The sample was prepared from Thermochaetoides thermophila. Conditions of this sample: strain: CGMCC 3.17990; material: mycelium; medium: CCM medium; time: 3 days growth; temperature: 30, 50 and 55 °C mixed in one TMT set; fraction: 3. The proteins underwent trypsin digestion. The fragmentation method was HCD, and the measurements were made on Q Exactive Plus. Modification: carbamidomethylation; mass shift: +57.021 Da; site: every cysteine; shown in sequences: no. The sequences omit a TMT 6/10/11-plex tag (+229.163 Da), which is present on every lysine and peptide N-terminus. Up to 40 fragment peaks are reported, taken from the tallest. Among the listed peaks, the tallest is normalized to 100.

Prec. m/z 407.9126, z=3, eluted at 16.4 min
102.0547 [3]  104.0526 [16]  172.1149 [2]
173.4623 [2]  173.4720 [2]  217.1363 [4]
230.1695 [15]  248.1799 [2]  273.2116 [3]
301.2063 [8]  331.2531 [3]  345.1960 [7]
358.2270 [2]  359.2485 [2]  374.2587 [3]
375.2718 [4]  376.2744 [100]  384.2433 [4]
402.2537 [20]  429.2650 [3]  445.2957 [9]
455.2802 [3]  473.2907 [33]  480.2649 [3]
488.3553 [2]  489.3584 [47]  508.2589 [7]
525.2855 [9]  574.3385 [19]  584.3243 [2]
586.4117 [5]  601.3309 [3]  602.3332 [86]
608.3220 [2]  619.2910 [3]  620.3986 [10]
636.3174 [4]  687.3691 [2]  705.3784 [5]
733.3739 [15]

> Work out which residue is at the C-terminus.
Lysine (K)

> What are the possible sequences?
ATAEMIK [0.99]

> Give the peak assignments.
* 102.0547 = Imm-E
* 104.0526 = Imm-M
* 230.1695 = intact tag
* 273.2116 = a1+
* 301.2063 = b1+
* 359.2485 = y1-NH3+
* 374.2587 = a2+
* 376.2744 = y1+
* 384.2433 = b2-H2O+
* 402.2537 = b2+
* 445.2957 = a3+
* 455.2802 = b3-H2O+
* 473.2907 = b3+
* 489.3584 = y2+
* 574.3385 = a4+
* 584.3243 = b4-H2O+
* 602.3332 = b4+
* 620.3986 = y3+
* 705.3784 = a5+
* 733.3739 = b5+

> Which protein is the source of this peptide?
60S ribosomal protein l7-like protein (CTHT_0071220, G0SFL0, Chaetomium thermophilum), residues 128 to 134.

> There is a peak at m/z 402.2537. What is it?
The ion b2+ gives the peak at m/z 402.2537; it corresponds to the first 2 residues (AT), charge 1+.

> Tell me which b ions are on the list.
b1, b2, b3, b4 and b5.

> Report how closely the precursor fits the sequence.
The calculated m/z is 407.9141, so the error is -3.7 ppm.